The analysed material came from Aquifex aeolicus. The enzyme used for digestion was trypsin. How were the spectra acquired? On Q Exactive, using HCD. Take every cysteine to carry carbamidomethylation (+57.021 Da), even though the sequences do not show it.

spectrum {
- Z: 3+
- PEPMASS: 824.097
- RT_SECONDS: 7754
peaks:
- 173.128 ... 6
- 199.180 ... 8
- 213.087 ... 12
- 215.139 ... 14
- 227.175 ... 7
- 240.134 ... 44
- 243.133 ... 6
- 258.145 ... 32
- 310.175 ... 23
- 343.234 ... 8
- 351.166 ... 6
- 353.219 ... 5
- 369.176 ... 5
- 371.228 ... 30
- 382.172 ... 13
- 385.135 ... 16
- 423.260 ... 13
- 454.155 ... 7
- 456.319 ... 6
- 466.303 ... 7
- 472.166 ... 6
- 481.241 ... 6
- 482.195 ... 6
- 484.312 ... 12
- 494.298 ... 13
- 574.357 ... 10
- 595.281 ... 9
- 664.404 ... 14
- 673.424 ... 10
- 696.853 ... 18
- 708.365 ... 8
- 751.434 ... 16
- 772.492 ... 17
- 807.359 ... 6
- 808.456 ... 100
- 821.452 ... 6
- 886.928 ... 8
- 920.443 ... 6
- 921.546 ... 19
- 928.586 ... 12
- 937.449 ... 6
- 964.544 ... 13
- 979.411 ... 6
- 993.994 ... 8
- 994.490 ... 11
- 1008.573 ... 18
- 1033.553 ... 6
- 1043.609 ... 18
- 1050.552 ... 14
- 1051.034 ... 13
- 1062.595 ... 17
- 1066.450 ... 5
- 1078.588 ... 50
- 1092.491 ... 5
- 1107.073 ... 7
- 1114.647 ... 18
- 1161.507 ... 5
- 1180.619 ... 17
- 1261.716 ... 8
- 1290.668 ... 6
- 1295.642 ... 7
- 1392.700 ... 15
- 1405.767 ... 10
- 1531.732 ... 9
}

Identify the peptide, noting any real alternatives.
GSILILTHENPDGDSLGSGLALYK
Confidence in the match: 99%
Could also be: n/a

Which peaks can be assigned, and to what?
310.175	y2 +YK
423.260	y3 +L
494.298	y4 +A
664.404	y6 +GL
751.434	y7 +S
808.456	y8 +G
921.546	y9 +L
1008.573	y10 +S
1180.619	y12 +GD
1295.642	y13 +D
1392.700	y14 +P
696.853	y14++
886.928	y17++ +HEN
937.449	y18++ +T
993.994	y19++ +L
1107.073	y21++ +LI
258.145	b3 +GSI
371.228	b4 +L
484.312	b5 +I
964.544	b9
1078.588	b10 +N
1290.668	b12 +PD
240.134	b3-H2O
353.219	b4-H2O
466.303	b5-H2O
1531.732	b15-H2O
343.234	a4
456.319	a5
199.180	int(IL-CO)
213.087	int(PD)
215.139	int(LT)
227.175	int(IL)
385.135	int(PDGD)
472.166	int(PDGDS)
481.241	int(LTHE)
994.490	y19++ 13C
Another precursor seems to contribute: EIGSFADGVVVGSALVK [z=2] - b2 243.133, y6 574.357, y7 673.424, y8 772.492, y10 928.586, y11 1043.609, y12 1114.647, y13 1261.716, y15 1405.767